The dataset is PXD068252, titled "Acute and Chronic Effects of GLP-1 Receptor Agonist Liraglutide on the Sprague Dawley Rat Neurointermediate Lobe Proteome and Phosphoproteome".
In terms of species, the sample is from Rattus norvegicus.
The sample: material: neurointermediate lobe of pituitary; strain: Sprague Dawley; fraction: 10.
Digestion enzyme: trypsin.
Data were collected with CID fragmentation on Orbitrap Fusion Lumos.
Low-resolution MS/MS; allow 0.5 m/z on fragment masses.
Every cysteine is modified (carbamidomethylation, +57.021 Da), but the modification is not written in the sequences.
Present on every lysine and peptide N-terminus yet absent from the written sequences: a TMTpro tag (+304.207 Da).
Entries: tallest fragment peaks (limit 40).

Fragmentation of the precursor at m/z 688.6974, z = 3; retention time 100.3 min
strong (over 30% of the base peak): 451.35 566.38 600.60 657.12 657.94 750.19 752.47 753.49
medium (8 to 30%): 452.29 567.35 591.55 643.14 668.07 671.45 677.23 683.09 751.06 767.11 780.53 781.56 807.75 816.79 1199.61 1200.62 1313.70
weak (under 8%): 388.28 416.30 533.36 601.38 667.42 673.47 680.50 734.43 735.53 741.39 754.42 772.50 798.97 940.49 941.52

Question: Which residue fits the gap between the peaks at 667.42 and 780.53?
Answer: gap=113.11; residue=leucine or isoleucine (L/I); residue mass=113.08

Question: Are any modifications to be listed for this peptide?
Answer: Negative.

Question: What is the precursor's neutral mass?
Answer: 2063.070 Da, from (m/z − 1.00728) × 3.

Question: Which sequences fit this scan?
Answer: FGGTICSGDIWDK
Est. probability: 99%

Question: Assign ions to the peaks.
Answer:
657.12 → b(10)^2
752.47 → y(3)
566.38 → y(2) or b(3)
750.19 → y(10)^2 or b(11)^2
753.49 → y(3)+i
600.60 → b(9)^2
451.35 → y(1)
780.53 → b(5)
1199.61 → b(9)
643.14 → y(8)^2
781.56 → b(5)+i
683.09 → prec-H2O^3
807.75 → b(12)^2
591.55 → b(9)-H2O^2
940.49 → b(6)
734.43 → y(3)-H2O
667.42 → b(4)

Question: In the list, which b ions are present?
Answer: b4, b5, b6, b9, b10 and b12.

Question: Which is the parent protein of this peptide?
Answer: Complement C8 alpha chain (C8a, D3ZWD6), residues 69 to 81.

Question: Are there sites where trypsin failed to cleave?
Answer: None.

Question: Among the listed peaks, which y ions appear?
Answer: y1, y3 and y8.